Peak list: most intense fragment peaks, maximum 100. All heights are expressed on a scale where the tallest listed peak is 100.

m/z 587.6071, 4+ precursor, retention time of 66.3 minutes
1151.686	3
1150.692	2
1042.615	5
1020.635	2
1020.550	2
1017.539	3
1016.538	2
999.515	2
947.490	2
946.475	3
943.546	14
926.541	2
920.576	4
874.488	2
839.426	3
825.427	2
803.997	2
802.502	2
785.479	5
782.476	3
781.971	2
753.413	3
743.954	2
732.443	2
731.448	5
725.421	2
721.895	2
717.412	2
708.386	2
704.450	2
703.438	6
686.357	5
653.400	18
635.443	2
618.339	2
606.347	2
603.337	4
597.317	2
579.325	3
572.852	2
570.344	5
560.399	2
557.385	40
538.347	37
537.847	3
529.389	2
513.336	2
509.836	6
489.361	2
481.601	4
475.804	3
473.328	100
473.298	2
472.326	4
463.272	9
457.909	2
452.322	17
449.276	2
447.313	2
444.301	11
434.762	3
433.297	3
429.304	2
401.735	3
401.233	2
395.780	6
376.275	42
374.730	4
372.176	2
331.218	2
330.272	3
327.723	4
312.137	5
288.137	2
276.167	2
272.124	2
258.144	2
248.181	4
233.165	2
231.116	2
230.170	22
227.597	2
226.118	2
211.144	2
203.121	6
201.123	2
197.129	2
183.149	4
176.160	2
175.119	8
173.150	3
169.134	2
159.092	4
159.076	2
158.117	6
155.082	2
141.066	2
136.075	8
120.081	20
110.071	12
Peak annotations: y1 (376.275), y3 2+ (395.780), y4 2+ (452.322), y5 2+ (509.836), y6 2+ (538.347), y8 2+ (653.400), y10 2+ (731.448), y11 2+ (781.971), b1 (331.218), b2 (444.301), b3 (557.385), b5 (785.479), b7 (943.546), b8 (1042.615), a3 (529.389), int TGV (258.144), int VGD (272.124), int GVM (288.137), cleaved tag (230.170), y11 2+ iso1 (782.476)
Plausible peptides:
1) [+229.1629]-TLLPMTGVMVGDIGK[+229.1629]K[+229.1629] 99%
Mods: a TMT 6/10/11-plex tag on the N-terminus, a TMT 6/10/11-plex tag on K15 and a TMT 6/10/11-plex tag on K16; Error: +0.2 ppm; Taxon: Mus musculus; Observed mass: 2346.399 Da; Order not fixed by the main ion series: P4-M5, M9-V10, G14-K15

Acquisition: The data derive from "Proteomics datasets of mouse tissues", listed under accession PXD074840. Sample from Mus musculus. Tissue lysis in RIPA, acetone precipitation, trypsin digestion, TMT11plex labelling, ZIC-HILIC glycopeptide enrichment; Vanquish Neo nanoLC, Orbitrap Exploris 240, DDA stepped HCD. The sample: strain: C57BL/6N; sex: male and female mixed in TMT set. Digestion: trypsin. Recorded with HCD fragmentation (instrument: Orbitrap Exploris 240).